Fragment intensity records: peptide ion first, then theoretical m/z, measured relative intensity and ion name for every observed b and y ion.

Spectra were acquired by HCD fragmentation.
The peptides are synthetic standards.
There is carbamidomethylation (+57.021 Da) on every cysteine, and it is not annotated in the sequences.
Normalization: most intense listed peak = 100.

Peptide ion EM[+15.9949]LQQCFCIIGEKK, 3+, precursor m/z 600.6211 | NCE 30
147.113[35] "y1"
275.208[47] "y2"
277.085[25] "b2"
287.682[12] "y5^2"
344.224[1] "y6^2"
390.169[7] "b3"
404.250[6] "y3"
424.239[17] "y7^2"
461.272[93] "y4"
497.773[14] "y8^2"
518.228[7] "b4"
574.356[100] "y5"
577.788[46] "y9^2"
641.818[43] "y10^2"
646.286[10] "b5"
687.440[56] "y6"
705.847[39] "y11^2"
762.389[97] "y12^2"
806.317[12] "b6"
835.907[8] "y13^2"
847.471[66] "y7"
953.386[3] "b7"
994.539[26] "y8"
1154.570[19] "y9"
1282.628[11] "y10"

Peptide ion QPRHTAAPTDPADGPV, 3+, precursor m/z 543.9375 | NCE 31
215.139[100] "y2"
272.160[23] "y3"
381.704[9] "b7^2"
387.187[3] "y4"
538.268[61] "b10^2"
555.277[5] "y6"
586.794[11] "b11^2"
622.313[14] "b12^2"
679.826[9] "b13^2"
691.363[11] "b6"
708.337[46] "b14^2"
762.401[35] "b7"
1075.528[26] "b10"

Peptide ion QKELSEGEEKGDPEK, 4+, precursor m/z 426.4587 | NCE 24
147.113[15] "y1"
187.108[2] "y3^2"
250.147[1] "b4^2"
257.161[1] "b2"
276.155[4] "y2"
293.663[3] "b5^2"
330.158[4] "y9^3"
337.179[5] "y6^2"
358.185[3] "b6^2"
373.208[100] "y3"
386.203[5] "b3"
401.701[16] "y7^2"
402.182[6] "y11^3"
444.209[3] "b12^3"
466.222[4] "y8^2"
488.235[2] "y4"
494.733[95] "y9^2"
499.287[3] "b4"
525.590[10] "y14^3"
545.257[11] "y5"
559.254[40] "y10^2"
586.320[2] "b5"
602.770[34] "y11^2"
659.312[8] "y12^2"
665.810[2] "b12^2"
673.352[4] "y6"
723.833[8] "y13^2"
802.394[4] "y7"
988.458[1] "y9"

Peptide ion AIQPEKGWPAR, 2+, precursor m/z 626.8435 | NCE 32
175.119[9] "y1"
185.128[14] "b2"
313.187[9] "b3"
343.209[11] "y3"
357.706[5] "y6^2"
422.227[2] "y7^2"
470.754[30] "y8^2"
529.288[2] "y4"
534.783[3] "y9^2"
586.310[19] "y5"
591.325[1] "y10^2"
714.405[12] "y6"
843.447[6] "y7"
910.478[2] "b8"
940.500[100] "y8"
1068.558[9] "y9"

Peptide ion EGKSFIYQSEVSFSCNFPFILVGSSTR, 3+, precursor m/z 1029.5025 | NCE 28
175.119[28] "y1"
450.231[6] "y4"
507.252[39] "y5"
538.809[7] "y10^2"
606.321[23] "y6"
662.351[14] "b6"
719.405[37] "y7"
825.414[8] "b7"
832.489[16] "y8"
953.473[11] "b8"
979.557[11] "y9"
1076.610[100] "y10"
1223.678[16] "y11"
1268.616[9] "b11"
1337.721[12] "y12"
1584.784[6] "y14"

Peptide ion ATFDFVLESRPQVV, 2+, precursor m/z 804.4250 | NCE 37
118.086[1] "y1"
173.092[24] "b2"
217.155[2] "y2"
320.160[3] "b3"
435.187[21] "b4"
442.266[19] "y4"
582.256[6] "b5"
598.367[11] "y5"
681.324[2] "b6"
685.399[55] "y6"
794.408[1] "b7"
814.442[45] "y7"
927.526[100] "y8"
1026.594[51] "y9"
1166.584[4] "b10"
1173.663[23] "y10"
1288.690[18] "y11"
1435.758[5] "y12"

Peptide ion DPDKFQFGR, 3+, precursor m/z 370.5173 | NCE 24
175.119[7] "y1"
190.108[6] "y3^2"
213.087[12] "b2"
232.140[46] "y2"
254.137[2] "y4^2"
328.114[4] "b3"
366.172[1] "b6^2"
379.209[100] "y3"
391.719[30] "y6^2"
449.233[95] "y7^2"
456.209[2] "b4"
468.217[2] "b8^2"
497.759[40] "y8^2"
507.267[35] "y4"
603.277[3] "b5"
654.336[59] "y5"
731.336[2] "b6"
782.431[5] "y6"
897.458[4] "y7"

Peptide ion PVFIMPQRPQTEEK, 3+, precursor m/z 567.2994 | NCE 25
147.113[2] "y1"
197.128[24] "b2"
276.155[4] "y2"
344.197[8] "b3"
405.198[1] "y3"
457.281[4] "b4"
485.271[1] "b8^2"
506.246[1] "y4"
556.788[20] "y9^2"
588.321[2] "b5"
597.826[1] "b10^2"
622.309[17] "y10^2"
648.350[1] "b11^2"
678.851[18] "y11^2"
712.871[2] "b12^2"
731.357[1] "y6"
752.385[100] "y12^2"
777.393[1] "b13^2"
801.919[16] "y13^2"
887.458[1] "y7"
1112.569[3] "y9"
1243.610[1] "y10"

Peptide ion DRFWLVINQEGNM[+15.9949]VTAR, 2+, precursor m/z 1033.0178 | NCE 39
175.119[100] "y1"
246.156[14] "y2"
272.135[43] "b2"
446.272[16] "y4"
605.283[13] "b4"
718.367[24] "b5"
817.436[33] "b6"
930.520[20] "b7"
1044.562[19] "b8"

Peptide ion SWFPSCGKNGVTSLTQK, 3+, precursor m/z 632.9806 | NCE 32
147.113[8] "y1"
274.119[96] "b2"
275.171[6] "y2"
376.219[13] "y3"
421.187[4] "b3"
489.303[2] "y4"
538.309[1] "y10^2"
566.820[2] "y11^2"
576.335[9] "y5"
646.835[12] "y12^2"
677.383[16] "y6"
690.351[21] "y13^2"
738.877[100] "y14^2"
776.451[1] "y7"
812.412[58] "y15^2"
833.473[7] "y8"
947.516[11] "y9"
1132.632[4] "y11"